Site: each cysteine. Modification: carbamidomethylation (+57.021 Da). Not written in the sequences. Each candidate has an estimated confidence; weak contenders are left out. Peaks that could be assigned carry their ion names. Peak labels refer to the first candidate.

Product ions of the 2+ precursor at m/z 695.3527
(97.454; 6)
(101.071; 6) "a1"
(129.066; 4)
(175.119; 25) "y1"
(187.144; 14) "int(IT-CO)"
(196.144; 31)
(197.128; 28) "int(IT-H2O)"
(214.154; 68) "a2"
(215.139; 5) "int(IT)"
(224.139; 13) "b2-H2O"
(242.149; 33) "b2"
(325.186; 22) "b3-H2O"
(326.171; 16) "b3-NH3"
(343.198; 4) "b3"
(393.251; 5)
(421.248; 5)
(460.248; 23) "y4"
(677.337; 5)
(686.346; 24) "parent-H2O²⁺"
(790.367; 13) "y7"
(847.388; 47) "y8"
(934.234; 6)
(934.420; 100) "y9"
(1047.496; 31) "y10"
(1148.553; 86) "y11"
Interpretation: QITISGSQDAVDR
Confidence in the match: 99%
Other possibilities: none
Mods: none
Calculated monoisotopic mass: 1388.6896 Da
Bonds covered: 7 of 12
Precursor neutral mass: 1388.691 Da

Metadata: The sample analysed here came from Chlamydomonas reinhardtii. Peptides were generated by digestion with trypsin. Recorded on Orbitrap Fusion.